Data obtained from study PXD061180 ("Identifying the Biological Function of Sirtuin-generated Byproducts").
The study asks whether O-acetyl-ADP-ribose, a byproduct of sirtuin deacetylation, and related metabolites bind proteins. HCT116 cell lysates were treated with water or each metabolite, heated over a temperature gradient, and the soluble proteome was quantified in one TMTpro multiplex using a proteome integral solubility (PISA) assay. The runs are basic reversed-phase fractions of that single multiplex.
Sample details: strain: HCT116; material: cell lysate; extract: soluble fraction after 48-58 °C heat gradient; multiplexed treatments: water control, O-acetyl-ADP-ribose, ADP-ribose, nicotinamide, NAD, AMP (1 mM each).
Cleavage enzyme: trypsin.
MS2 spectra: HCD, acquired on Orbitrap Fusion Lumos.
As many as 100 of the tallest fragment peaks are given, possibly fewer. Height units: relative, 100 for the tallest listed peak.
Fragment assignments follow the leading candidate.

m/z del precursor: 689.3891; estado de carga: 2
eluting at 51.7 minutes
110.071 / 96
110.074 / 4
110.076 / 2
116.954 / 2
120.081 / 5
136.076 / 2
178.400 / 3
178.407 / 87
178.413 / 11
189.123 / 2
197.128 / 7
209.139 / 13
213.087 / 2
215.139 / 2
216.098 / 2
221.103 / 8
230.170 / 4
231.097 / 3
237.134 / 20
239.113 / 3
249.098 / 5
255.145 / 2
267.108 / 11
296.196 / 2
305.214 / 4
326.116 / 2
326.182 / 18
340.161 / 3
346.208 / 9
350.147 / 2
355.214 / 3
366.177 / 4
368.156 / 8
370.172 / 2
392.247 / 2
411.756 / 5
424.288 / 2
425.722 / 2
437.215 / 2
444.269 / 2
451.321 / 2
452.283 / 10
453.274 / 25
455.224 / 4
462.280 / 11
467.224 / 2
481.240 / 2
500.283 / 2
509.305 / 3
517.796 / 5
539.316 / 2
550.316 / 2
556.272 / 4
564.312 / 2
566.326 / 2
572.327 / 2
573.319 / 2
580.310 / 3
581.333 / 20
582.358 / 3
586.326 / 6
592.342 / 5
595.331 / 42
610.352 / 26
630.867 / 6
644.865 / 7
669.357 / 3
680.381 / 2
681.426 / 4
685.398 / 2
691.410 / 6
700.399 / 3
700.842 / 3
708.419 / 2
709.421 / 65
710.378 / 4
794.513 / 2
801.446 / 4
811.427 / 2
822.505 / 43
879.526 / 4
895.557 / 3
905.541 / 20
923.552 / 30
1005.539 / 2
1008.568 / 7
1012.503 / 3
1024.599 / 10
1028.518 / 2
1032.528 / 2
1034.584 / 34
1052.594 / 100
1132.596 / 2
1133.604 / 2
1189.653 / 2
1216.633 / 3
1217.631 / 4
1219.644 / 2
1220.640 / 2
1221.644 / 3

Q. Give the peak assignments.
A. 189.123 is y2, 326.182 is y3, 455.224 is y4, 556.272 is y5, 669.357 is y6, 452.283 is b1, 509.305 is b2, 610.352 is b3, 709.421 is b4, 822.505 is b5, 923.552 is b6, 1052.594 is b7, 1189.653 is b8, 595.331 is b8(2+), 644.865 is b9(2+), 437.215 is y4-H2O, 592.342 is b3-H2O, 691.410 is b4-H2O, 905.541 is b6-H2O, 1034.584 is b7-H2O, 586.326 is b8-H2O(2+), 424.288 is a1, 582.358 is a3, 681.426 is a4, 794.513 is a5, 895.557 is a6, 1024.599 is a7, 680.381 is prec-H2O(2+), 197.128 is LT-H2O internal, 209.139 is HV-CO internal, 213.087 is TE-H2O internal, 215.139 is LT internal, 231.097 is TE internal, 237.134 is HV internal, 239.113 is EH-CO internal, 249.098 is EH-H2O internal, 267.108 is EH internal, 350.147 is TEH-H2O internal, 366.177 is EHV internal, 368.156 is TEH internal, 467.224 is TEHV internal, 481.240 is LTEH internal, 110.071 is Imm-H, 120.081 is Imm-F, 305.214 is intact tag

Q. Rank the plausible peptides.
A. [+304.2071]-FGTVLTEHVA
Estimated probability: 99%
Not ruled out: none in contention